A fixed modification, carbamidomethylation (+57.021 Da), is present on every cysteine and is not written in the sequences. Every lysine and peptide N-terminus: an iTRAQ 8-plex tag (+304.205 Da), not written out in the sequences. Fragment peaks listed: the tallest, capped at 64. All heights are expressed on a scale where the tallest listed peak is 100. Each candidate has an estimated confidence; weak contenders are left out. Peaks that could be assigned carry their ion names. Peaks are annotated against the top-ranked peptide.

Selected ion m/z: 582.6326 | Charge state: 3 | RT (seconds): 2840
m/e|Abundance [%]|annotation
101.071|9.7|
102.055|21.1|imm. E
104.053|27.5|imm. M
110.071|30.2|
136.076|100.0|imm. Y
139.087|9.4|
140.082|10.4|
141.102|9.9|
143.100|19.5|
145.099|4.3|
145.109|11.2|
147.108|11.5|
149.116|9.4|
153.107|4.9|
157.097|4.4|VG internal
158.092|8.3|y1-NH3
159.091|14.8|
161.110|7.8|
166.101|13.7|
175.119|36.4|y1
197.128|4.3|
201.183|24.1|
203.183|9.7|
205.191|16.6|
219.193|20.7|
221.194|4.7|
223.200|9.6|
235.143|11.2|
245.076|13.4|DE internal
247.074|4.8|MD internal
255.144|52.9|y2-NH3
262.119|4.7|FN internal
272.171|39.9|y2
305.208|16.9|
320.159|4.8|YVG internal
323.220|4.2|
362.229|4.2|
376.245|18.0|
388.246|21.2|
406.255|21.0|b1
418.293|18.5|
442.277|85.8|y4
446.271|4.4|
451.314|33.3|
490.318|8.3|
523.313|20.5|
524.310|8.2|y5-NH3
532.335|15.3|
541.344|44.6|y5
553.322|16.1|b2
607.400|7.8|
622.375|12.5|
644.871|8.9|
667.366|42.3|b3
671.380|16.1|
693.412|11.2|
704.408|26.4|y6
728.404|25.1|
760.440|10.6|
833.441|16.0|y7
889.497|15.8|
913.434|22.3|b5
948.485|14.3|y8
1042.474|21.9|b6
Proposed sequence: TFNMDEYVGLPR
Probability correct: 0.99
PTMs: only the fixed ones
Theoretical neutral mass: 1744.8761 Da
Matched intensity: 54%
Bonds covered: 10 of 11
Measured neutral mass: 1744.876 Da

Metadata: Protein digestion was performed with trypsin. Instrument of acquisition: Q Exactive.